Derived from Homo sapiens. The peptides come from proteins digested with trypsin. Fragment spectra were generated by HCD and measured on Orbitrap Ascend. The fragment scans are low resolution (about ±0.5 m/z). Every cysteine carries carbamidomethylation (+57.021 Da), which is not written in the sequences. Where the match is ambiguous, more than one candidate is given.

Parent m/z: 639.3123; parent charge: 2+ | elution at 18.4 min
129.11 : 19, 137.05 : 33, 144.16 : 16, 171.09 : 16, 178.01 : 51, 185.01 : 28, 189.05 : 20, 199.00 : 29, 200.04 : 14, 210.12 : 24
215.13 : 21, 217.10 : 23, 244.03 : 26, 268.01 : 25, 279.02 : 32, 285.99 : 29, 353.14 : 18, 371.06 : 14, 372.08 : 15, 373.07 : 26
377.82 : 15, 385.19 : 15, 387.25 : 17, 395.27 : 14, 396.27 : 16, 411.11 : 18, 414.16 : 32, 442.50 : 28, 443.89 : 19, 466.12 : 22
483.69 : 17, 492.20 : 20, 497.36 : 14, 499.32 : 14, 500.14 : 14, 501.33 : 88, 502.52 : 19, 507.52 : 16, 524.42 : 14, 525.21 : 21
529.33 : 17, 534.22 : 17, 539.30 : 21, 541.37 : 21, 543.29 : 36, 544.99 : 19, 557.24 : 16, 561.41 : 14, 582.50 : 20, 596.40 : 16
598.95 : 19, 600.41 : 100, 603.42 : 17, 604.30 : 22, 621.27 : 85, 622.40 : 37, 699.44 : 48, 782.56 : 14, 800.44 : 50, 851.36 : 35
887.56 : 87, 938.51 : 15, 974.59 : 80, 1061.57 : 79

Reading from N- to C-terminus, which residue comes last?
R = arginine.

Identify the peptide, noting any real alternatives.
DTSSSTVVSTQR(+10)
Posterior probability: 99%

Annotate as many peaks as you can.
mz,ion
185.01,y1
189.05,a2
199.00,b2-H2O
217.10,b2
373.07,b4-H2O
396.27,y3-H2O
414.16,y3
501.33,y4
502.52,y4 isotope
600.41,y5
699.44,y6
800.44,y7
887.56,y8
974.59,y9
1061.57,y10